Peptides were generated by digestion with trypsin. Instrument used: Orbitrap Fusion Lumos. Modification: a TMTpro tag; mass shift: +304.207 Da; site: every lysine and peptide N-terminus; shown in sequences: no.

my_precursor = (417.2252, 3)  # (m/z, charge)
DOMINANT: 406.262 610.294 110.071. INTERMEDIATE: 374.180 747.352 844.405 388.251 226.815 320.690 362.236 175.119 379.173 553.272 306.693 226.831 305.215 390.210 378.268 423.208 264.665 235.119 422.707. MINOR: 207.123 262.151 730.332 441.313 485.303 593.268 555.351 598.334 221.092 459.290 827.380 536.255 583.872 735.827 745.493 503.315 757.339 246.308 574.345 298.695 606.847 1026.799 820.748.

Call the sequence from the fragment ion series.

The neutral mass of the precursor (m/z 417.2252, 3+) is 1248.654 Da.

Beginning at water plus a proton (19.018), read the y ions from the C-terminus:
y1 175.119: +156.101 = R
y2 262.151: +87.032 = S
y3 390.210: +128.059 = Q
y4 553.272: +163.062 = Y
y5 610.294: +57.022 = G
y6 747.352: +137.058 = H
y7 844.405: +97.053 = P
Gap from the last y ion to MH+: 405.26 = T with the terminal +304.21

b ladder (N-terminus first), start = proton (1.007):
b1 406.262: +405.255 = T with the terminal +304.21
b2 503.315: +97.053 = P

Assigned peptide TPHGYQSR, theoretical mass 1248.654 Da.

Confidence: 99%
Ions assigned:
mz,ion
110.071,imm H
175.119,y1
207.123,int(PH-CO)
221.092,int(GY)
235.119,int(PH)
262.151,y2
305.215,intact tag
320.690,b3 2+
374.180,y6 2+
378.268,a1
390.210,y3
406.262,b1
422.707,y7 2+
485.303,b2-H2O
503.315,b2
553.272,y4
593.268,y5-NH3
610.294,y5
730.332,y6-NH3
747.352,y6
827.380,y7-NH3
844.405,y7